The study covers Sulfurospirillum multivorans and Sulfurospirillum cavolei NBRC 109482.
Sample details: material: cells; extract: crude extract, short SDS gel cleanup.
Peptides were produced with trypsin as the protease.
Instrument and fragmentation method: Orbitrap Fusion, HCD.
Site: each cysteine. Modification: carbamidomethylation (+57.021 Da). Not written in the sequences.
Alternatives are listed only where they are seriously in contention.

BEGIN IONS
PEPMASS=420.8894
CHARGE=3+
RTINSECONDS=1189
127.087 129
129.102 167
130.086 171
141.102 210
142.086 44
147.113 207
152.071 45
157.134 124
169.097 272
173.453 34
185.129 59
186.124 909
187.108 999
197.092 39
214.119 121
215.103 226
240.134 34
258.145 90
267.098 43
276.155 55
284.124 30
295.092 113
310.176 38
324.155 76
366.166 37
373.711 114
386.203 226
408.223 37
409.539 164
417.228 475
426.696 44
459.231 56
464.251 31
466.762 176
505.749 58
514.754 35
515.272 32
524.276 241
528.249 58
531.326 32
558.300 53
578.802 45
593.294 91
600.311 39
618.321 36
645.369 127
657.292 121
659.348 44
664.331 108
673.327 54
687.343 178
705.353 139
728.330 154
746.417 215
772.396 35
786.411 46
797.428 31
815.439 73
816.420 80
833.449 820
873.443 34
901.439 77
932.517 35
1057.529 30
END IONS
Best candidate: NVDVSTNRVEK
Certainty: confident, 99%
Calculated monoisotopic mass: 1259.6470 Da | Error: -0.5 ppm | Matched intensity: 66% | Bond coverage: 8 of 10 | Protein: Ribosomal RNA small subunit methyltransferase G (rsmG, A0AA86ALN8) | Location: 108-118 | Taxon: Sulfurospirillum multivorans | Stretches of unproven order: N1-V2, R8-V9
Explained peaks:
147.113: y1 +K
276.155: y2 +E
531.326: y4 +RV
645.369: y5 +N
746.417: y6 +T
373.711: y6++
833.449: y7 +S
417.228: y7++
932.517: y8 +V
466.762: y8++
524.276: y9++ +D
214.119: b2 +NV
129.102: y1-H2O
130.086: y1-NH3
258.145: y2-H2O
815.439: y7-H2O
816.420: y7-NH3
408.223: y7-H2O++
515.272: y9-H2O++
197.092: b2-NH3
186.124: a2
169.097: int. VS-H2O
187.108: int. VS
215.103: int. VD
459.231: int. STNR